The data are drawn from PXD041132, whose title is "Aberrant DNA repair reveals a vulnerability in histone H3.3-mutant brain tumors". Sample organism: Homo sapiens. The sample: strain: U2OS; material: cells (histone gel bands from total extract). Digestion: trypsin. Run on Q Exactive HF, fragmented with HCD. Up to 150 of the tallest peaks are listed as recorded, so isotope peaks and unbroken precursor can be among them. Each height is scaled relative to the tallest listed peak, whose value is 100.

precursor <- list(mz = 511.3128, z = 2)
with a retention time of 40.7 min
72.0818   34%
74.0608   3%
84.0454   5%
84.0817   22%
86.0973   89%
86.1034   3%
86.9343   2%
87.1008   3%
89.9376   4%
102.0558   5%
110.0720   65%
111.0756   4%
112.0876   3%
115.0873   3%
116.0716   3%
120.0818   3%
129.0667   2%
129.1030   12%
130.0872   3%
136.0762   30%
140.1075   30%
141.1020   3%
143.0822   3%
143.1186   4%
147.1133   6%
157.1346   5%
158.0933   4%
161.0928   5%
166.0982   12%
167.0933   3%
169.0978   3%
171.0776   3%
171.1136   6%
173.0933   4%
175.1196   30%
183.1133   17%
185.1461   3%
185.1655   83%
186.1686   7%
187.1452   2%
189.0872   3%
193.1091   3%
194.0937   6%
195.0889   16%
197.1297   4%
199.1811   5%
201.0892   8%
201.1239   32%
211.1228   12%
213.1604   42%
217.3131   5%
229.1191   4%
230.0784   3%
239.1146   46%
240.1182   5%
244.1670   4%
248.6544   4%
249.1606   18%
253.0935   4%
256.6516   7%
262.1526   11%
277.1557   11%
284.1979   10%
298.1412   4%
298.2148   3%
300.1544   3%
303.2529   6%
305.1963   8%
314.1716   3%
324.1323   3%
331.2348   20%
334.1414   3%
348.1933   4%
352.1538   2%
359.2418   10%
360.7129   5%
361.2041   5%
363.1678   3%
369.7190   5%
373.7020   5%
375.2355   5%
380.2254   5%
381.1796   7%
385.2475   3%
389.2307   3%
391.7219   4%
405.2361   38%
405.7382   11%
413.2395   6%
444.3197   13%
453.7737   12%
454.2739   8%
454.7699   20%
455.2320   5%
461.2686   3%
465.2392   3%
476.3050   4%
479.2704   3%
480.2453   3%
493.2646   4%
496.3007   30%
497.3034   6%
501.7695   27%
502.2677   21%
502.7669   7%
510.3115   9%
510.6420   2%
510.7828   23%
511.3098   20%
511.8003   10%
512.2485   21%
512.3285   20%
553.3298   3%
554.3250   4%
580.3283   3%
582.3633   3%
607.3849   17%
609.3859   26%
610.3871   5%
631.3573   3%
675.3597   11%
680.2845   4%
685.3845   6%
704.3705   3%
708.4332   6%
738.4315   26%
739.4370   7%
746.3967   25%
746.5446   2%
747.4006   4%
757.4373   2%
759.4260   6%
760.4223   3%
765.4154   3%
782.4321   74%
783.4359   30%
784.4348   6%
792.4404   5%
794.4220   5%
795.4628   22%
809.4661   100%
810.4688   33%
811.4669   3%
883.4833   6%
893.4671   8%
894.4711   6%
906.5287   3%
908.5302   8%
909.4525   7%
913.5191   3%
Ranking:
#1 LVAELHK[+56.0262]R (prob. 90%)
PTMs: propionylation on K7 | Chemical formula: C46H80N14O12 | Backbone bonds with an ion: 7 of 7 | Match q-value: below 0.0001 | Source protein: Dimethyladenosine transferase (DIMT1, Q9UNQ2) | Position in protein: 90-97 | Taxon: Homo sapiens | Residues whose order the peaks leave open: none
Assignments:
* 175.1196 = y1
* 359.2418 = y2
* 496.3007 = y3
* 609.3859 = y4
* 305.1963 = y4^2
* 738.4315 = y5
* 369.7190 = y5^2
* 809.4661 = y6
* 405.2361 = y6^2
* 908.5302 = y7
* 454.7699 = y7^2
* 213.1604 = b2
* 284.1979 = b3
* 413.2395 = b4
* 158.0933 = y1-NH3
* 479.2704 = y3-NH3
* 360.7129 = y5-H2O^2
* 361.2041 = y5-NH3^2
* 792.4404 = y6-NH3
* 185.1655 = a2
* 385.2475 = a4
* 511.3098 = parent^2
* 143.1186 = internal VA-CO
* 171.1136 = internal VA
* 173.0933 = internal AE-CO
* 201.0892 = internal AE
* 300.1544 = internal VAE
* 314.1716 = internal AEL
* 72.0818 = V immonium
* 84.0454 = E-H2O immonium
* 86.0973 = L/I immonium
* 102.0558 = E immonium
* 110.0720 = H immonium
* 112.0876 = R-NH3 immonium
* 87.1008 = L/I immonium M+1
* 111.0756 = H immonium M+1
* 186.1686 = a2 M+1
* 405.7382 = y6^2 M+1
* 497.3034 = y3 M+1
* 610.3871 = y4 M+1
* 739.4370 = y5 M+1
* 810.4688 = y6 M+1
* 811.4669 = y6 M+2